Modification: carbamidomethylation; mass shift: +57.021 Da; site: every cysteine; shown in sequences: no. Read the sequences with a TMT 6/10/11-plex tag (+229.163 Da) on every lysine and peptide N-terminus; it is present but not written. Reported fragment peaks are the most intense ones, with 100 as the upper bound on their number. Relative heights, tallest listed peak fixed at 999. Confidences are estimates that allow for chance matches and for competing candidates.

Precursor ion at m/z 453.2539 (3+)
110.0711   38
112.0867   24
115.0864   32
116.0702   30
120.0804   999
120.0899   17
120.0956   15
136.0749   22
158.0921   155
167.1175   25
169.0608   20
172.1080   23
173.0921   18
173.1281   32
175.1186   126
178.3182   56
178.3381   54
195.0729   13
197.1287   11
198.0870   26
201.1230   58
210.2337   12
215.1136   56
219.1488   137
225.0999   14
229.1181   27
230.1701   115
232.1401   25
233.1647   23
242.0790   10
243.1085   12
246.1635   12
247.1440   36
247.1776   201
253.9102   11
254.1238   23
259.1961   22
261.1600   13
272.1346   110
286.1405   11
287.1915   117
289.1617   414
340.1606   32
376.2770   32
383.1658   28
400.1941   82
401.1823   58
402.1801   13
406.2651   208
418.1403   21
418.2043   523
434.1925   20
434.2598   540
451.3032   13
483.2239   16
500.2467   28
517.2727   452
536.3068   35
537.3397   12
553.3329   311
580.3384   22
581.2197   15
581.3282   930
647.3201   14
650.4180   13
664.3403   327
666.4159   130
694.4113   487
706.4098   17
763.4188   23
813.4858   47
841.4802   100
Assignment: GFFLFVEGGR
Reliability: 99%
Mods: only the fixed ones
Chemical formula: C63[13C]4H97N14[15N]O15
Calculated mass: 1356.7393 Da
Precursor mass error: +0.4 ppm
Intensity explained: 87%
Bonds covered: 9 of 9
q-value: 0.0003
Measured neutral mass: 1356.740 Da
Annotation: 112.0867 Imm-R-NH3, 120.0804 Imm-F, 158.0921 y1-NH3, 175.1186 y1, 201.1230 internal-VE-CO, 215.1136 y2-NH3, 219.1488 internal-FV-CO, 229.1181 internal-VE, 230.1701 tag ion, 232.1401 y2, 233.1647 internal-FL-CO, 247.1440 internal-FV, 259.1961 a1, 261.1600 internal-FL, 272.1346 y3-NH3, 286.1405 internal-VEG, 287.1915 b1, 289.1617 y3, 400.1941 y4-H2O, 401.1823 y4-NH3, 406.2651 a2, 418.2043 y4, 434.2598 b2, 500.2467 y5-NH3, 517.2727 y5, 553.3329 a3, 581.3282 b3, 647.3201 y6-NH3, 664.3403 y6, 666.4159 a4, 694.4113 b4, 813.4858 a5, 841.4802 b5

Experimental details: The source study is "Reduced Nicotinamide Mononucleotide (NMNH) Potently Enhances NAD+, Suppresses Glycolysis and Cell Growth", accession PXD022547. Source organism: Homo sapiens. The peptides come from proteins digested with trypsin. Spectra were acquired by HCD fragmentation; the instrument was Orbitrap Fusion Lumos.